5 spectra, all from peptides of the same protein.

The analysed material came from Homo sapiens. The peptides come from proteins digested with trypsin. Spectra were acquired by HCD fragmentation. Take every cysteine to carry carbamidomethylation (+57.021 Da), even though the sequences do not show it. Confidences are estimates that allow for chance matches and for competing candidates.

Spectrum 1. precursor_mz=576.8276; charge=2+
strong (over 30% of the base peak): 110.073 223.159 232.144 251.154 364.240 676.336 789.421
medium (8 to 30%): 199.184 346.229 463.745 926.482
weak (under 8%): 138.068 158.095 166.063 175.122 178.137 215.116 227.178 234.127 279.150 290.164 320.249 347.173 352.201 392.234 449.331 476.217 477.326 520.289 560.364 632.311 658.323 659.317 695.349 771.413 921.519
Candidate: LIHITVEDGR
Confidence: confident, 99%
Alternatives: -
Peak labels: 175.122 [y1], 232.144 [y2], 347.173 [y3], 476.217 [y4], 676.336 [y6], 789.421 [y7], 926.482 [y8], 463.745 [y8(2+)], 520.289 [y9(2+)], 227.178 [b2], 364.240 [b3], 477.326 [b4], 921.519 [b8], 158.095 [y1-NH3], 215.116 [y2-NH3], 658.323 [y6-H2O], 771.413 [y7-H2O], 346.229 [b3-H2O], 560.364 [b5-H2O], 199.184 [a2], 449.331 [a4], 223.159 [IH-CO internal], 251.154 [IH internal], 352.201 [HIT internal], 110.073 [imm. H]

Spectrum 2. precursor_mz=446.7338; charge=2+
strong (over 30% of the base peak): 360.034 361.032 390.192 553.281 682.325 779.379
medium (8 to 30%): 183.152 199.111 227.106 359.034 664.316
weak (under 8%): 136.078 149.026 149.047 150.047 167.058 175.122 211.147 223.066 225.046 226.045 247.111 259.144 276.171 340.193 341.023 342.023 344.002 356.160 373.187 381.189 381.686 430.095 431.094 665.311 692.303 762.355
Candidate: LPEYNTR
Confidence: confident, 99%
Alternatives: -
Peak labels: 175.122 [y1], 276.171 [y2], 553.281 [y4], 682.325 [y5], 779.379 [y6], 390.192 [y6(2+)], 211.147 [b2], 340.193 [b3], 259.144 [y2-NH3], 373.187 [y3-NH3], 664.316 [y5-H2O], 762.355 [y6-NH3], 381.189 [y6-H2O(2+)], 183.152 [a2], 199.111 [PE-CO internal], 227.106 [PE internal], 136.078 [imm. Y]

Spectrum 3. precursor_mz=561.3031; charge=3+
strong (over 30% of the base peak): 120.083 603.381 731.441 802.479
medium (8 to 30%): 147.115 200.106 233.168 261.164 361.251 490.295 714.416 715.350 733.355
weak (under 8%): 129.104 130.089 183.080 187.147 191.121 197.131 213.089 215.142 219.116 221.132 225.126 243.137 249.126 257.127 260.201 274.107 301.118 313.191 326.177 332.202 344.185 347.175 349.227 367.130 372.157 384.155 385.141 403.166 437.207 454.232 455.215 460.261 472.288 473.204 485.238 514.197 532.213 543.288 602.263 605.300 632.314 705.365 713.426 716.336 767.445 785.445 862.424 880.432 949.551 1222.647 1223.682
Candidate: FLAQGDTFAQLETLK
Confidence: confident, 99%
Alternatives: -
Peak labels: 147.115 [y1], 260.201 [y2], 361.251 [y3], 490.295 [y4], 603.381 [y5], 731.441 [y6], 802.479 [y7], 949.551 [y8], 1222.647 [y11], 261.164 [b2], 332.202 [b3], 460.261 [b4], 632.314 [b6], 880.432 [b8], 129.104 [y1-H2O], 130.089 [y1-NH3], 472.288 [y4-H2O], 713.426 [y6-H2O], 714.416 [y6-NH3], 785.445 [y7-NH3], 715.350 [b7-H2O], 716.336 [b7-NH3], 862.424 [b8-H2O], 233.168 [a2], 187.147 [TL-CO internal], 191.121 [FA-CO internal], 197.131 [TL-H2O internal], 200.106 [AQ internal], 215.142 [TL internal], 219.116 [FA internal], 221.132 [TF-CO internal], 225.126 [LE-H2O internal], 243.137 [LE internal], 249.126 [TF internal], 257.127 [AQG internal], 274.107 [GDT internal], 301.118 [QGD internal], 313.191 [LAQ internal], 326.177 [LET-H2O internal], 344.185 [LET internal], 347.175 [FAQ internal], 372.157 [AQGD internal], 120.083 [imm. F]

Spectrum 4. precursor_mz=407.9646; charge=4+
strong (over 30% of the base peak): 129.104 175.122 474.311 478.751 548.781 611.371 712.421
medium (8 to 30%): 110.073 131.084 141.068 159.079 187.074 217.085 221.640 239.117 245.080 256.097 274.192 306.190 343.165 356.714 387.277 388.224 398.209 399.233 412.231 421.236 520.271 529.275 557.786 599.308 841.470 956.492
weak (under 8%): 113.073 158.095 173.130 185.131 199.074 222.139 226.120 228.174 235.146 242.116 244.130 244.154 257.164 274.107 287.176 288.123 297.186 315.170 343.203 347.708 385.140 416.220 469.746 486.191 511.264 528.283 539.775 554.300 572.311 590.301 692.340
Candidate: VKDATGTDETHSLVR
Confidence: confident, 98%
Alternatives: -
Peak labels: 175.122 [y1], 274.192 [y2], 387.277 [y3], 474.311 [y4], 611.371 [y5], 306.190 [y5(2+)], 712.421 [y6], 356.714 [y6(2+)], 841.470 [y7], 421.236 [y7(2+)], 956.492 [y8], 478.751 [y8(2+)], 529.275 [y9(2+)], 557.786 [y10(2+)], 228.174 [b2], 343.203 [b3], 572.311 [b6], 158.095 [y1-NH3], 257.164 [y2-NH3], 297.186 [y5-H2O(2+)], 347.708 [y6-H2O(2+)], 412.231 [y7-H2O(2+)], 469.746 [y8-H2O(2+)], 520.271 [y9-H2O(2+)], 548.781 [y10-H2O(2+)], 599.308 [y11-H2O(2+)], 692.340 [y13-H2O(2+)], 554.300 [b6-H2O], 131.084 [TG-CO internal], 141.068 [TG-H2O internal], 159.079 [TG internal], 187.074 [DA internal], 199.074 [TD-H2O internal], 217.085 [TD internal], 239.117 [TH internal], 245.080 [DE internal], 256.097 [GTD-H2O internal], 274.107 [GTD internal], 288.123 [DAT internal], 315.170 [KDA internal], 416.220 [KDAT internal], 110.073 [imm. H]

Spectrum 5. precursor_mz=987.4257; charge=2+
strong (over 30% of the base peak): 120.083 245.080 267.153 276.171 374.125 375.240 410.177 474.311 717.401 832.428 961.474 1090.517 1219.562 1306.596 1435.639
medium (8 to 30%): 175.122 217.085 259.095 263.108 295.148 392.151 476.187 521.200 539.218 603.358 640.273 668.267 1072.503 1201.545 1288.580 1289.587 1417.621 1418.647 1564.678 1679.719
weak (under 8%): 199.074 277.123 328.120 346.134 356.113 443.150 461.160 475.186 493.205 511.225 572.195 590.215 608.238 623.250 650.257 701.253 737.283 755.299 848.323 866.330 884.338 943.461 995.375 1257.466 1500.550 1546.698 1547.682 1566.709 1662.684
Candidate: FFDEESEEEDNEVVTR
Confidence: confident, 99%
Alternatives: -
Peak labels: 175.122 [y1], 276.171 [y2], 375.240 [y3], 474.311 [y4], 603.358 [y5], 717.401 [y6], 832.428 [y7], 961.474 [y8], 1090.517 [y9], 1219.562 [y10], 1306.596 [y11], 1435.639 [y12], 1564.678 [y13], 1679.719 [y14], 295.148 [b2], 410.177 [b3], 539.218 [b4], 668.267 [b5], 755.299 [b6], 884.338 [b7], 1257.466 [b10], 1500.550 [b12], 943.461 [y8-H2O], 1072.503 [y9-H2O], 1201.545 [y10-H2O], 1288.580 [y11-H2O], 1417.621 [y12-H2O], 1662.684 [y14-NH3], 650.257 [b5-H2O], 737.283 [b6-H2O], 866.330 [b7-H2O], 995.375 [b8-H2O], 267.153 [a2], 511.225 [a4], 640.273 [a5], 199.074 [ES-H2O internal], 217.085 [ES internal], 245.080 [DE internal], 259.095 [EE internal], 263.108 [FD internal], 356.113 [DEE-H2O internal], 374.125 [DEE internal], 392.151 [FDE internal], 461.160 [DEES internal], 120.083 [imm. F], 1289.587 [y11-H2O+i]

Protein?
Outer dynein arm-docking complex subunit 3 (ODAD3, A5D8V7).

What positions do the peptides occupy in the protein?
VKDATGTDETHSLVR (362-376), FLAQGDTFAQLETLK (378-392), LIHITVEDGR (473-482), LPEYNTR (539-545), FFDEESEEEDNEVVTR (557-572).

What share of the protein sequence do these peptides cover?
63 of 595 amino acid residues (11%).